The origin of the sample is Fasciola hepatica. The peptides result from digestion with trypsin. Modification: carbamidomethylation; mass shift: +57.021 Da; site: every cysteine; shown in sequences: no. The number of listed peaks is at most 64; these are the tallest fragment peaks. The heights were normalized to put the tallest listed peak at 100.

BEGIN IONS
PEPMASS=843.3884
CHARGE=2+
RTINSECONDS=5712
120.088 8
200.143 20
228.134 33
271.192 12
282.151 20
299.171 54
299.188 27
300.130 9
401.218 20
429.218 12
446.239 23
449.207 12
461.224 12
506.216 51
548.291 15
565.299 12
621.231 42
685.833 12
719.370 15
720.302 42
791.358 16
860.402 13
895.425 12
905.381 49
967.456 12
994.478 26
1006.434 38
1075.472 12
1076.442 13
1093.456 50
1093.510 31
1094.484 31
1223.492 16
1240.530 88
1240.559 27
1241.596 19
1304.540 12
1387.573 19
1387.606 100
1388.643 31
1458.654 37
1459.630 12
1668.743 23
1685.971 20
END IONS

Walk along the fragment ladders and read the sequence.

The precursor appears at m/z 843.3884 with charge 2+; its neutral mass is 1684.762 Da.

The y ions, taken from the C-terminus, build up from water plus a proton (19.018):
y(n) 506.216: +487.198 = residues left unassigned
y(n) 621.231: +115.015 = D
y(n) 720.302: +99.071 = V
y(n) 791.358: +71.056 = A
y(n) 905.381: +114.023 = N
y(n) 1006.434: +101.053 = T
y(n) 1093.456: +87.022 = S
y(n) 1240.530: +147.074 = F
y(n) 1387.606: +147.076 = F
y(n) 1458.654: +71.048 = A
Remaining mass between the last y ion and MH+: 227.12 = a gap that could be L/I + N, or Q + V

We read the b series from the N-terminus, starting from a proton (1.007):
b2 228.134: +227.127 = a gap that could be A + R, or L/I + N, or Q + V
b3 299.171: +71.037 = A
b4 446.239: +147.068 = F
b(n) 895.425: +449.186 = residues left unassigned

These singly charged ions give only part of the sequence: <227.127>AFFSTNAVD<487.198>.

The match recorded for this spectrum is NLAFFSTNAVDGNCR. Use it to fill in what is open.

NL weighs 227.127, for the gap of 227.127.
GNC[Carbamidomethyl]R weighs 487.196, for the gap of 487.198.
Total: 1684.763 Da calculated, 1684.762 Da from the precursor.

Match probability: 0.99
Matched peaks:
- 506.216: y4
- 621.231: y5
- 720.302: y6
- 791.358: y7
- 905.381: y8
- 1006.434: y9
- 1093.456: y10
- 1240.530: y11
- 1387.606: y12
- 1458.654: y13
- 228.134: b2
- 299.171: b3
- 446.239: b4
- 895.425: b8
- 1075.472: y10-H2O
- 1076.442: y10-NH3
- 1223.492: y11-NH3
- 429.218: b4-NH3